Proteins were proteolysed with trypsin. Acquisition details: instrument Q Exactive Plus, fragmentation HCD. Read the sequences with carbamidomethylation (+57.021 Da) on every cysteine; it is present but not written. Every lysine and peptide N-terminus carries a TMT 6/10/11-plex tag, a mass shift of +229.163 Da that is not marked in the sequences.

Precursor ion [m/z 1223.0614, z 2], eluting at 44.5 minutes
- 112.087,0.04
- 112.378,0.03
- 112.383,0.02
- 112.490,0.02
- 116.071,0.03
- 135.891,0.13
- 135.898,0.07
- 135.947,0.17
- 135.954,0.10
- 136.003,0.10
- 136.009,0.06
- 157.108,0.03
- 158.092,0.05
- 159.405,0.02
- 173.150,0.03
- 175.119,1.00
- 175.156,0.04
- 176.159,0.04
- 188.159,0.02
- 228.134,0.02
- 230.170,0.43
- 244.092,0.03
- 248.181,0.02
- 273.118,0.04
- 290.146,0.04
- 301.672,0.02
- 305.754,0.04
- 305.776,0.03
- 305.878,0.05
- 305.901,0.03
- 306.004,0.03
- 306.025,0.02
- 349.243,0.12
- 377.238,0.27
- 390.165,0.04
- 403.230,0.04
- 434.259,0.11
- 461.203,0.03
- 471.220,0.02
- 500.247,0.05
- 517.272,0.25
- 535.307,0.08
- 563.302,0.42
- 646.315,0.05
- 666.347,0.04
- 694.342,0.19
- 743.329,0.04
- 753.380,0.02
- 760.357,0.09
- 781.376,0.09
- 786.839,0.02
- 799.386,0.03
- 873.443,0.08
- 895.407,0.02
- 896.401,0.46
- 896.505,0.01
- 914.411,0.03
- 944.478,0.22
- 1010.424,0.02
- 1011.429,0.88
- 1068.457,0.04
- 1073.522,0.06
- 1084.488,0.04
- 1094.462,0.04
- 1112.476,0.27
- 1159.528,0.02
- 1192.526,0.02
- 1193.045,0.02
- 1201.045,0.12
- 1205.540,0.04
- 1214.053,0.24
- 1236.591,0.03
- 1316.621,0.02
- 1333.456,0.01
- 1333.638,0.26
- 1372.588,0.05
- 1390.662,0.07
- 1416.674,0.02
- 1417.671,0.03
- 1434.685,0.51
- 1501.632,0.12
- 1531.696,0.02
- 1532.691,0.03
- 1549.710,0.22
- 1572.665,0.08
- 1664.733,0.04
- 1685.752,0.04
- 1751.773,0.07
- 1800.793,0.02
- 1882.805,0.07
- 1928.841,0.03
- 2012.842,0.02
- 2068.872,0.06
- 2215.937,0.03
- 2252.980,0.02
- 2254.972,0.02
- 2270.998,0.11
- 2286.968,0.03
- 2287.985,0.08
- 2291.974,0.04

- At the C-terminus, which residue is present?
  Arginine [R].

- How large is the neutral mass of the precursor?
  2444.108 Da; that is (m/z − 1.00728) times 2.

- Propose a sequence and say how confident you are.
  FGEMSDDTPYEALNENLDR
Confidence: 0.99
Other possibilities: n/a

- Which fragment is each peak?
  175.12 (y1), 1011.43 (b7), 1434.69 (y12), 896.40 (b6), 230.17 (intact tag), 563.30 (b3), 377.24 (b1), 1112.48 (b8), 1333.64 (y11), 517.27 (y4), 1214.05 (precursor-H2O 2+), 944.48 (y8), 1549.71 (y13), 694.34 (b4), 1501.63 (b11), 349.24 (a1), 434.26 (b2), 2271.00 (b18), 781.38 (b5), 760.36 (y6), 535.31 (a3), 1572.67 (b12), 873.44 (y7), 1751.77 (y15), 1882.81 (y16), 1073.52 (y9), 2068.87 (y18), 646.32 (y5), 158.09 (y1-NH3), 500.25 (y4-NH3), 1372.59 (b10), 743.33 (y6-NH3), 403.23 (y3), 290.15 (y2), 1685.75 (b13), 666.35 (a4), 390.17 (int. PYE), 1664.73 (y14), 1094.46 (b8-H2O), 112.09 (immonium R-NH3), 273.12 (y2-NH3), 244.09 (int. NE), 157.11 (y1-H2O), 1928.84 (b15), 1236.59 (y10), 1417.67 (y12-H2O M+1), 461.20 (int. PYEA), 1532.69 (y13-NH3), 471.22 (int. LNEN), 1416.67 (y12-H2O), 1531.70 (y13-H2O), 1316.62 (y11-NH3), 2252.98 (b18-H2O), 228.13 (int. LN), 753.38 (a5)

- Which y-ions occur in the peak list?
  y1, y2, y3, y4, y5, y6, y7, y8, y9, y10, y11, y12, y13, y14, y15, y16 and y18.

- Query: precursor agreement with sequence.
  The calculated m/z comes out at 1223.0575, for an error of +3.2 ppm.

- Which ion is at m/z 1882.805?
  m/z 1882.805: y16, the last 16 residues (MSDDTPYEALNENLDR), charge 1+.